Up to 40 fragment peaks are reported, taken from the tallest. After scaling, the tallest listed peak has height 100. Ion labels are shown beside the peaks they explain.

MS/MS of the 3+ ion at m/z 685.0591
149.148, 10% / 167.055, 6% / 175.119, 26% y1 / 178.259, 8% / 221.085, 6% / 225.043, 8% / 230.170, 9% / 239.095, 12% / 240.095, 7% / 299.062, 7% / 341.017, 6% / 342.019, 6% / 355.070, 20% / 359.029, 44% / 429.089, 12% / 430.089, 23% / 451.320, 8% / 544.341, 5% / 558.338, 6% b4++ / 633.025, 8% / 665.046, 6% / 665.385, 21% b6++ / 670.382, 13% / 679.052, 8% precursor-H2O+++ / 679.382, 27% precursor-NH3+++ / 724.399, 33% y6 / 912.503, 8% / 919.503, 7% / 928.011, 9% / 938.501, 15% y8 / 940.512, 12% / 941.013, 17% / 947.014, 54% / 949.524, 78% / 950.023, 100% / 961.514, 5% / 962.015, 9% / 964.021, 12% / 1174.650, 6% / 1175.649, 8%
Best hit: [+304.2071]-IK[+304.2071]NEVDSTLTFR, carrying a sodium ion in place of a proton (+21.982 Da) at an undetermined site
How sure: 40%
Next best: other [60%]
Observed mass: 2052.155 Da

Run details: Sample origin: Mus musculus. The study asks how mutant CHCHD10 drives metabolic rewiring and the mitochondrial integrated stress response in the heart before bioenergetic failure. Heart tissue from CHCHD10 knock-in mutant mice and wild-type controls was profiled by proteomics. Conditions of this sample: material: heart. Proteins were proteolysed with trypsin. Tandem mass spectra were obtained on Orbitrap Fusion Lumos by means of HCD fragmentation.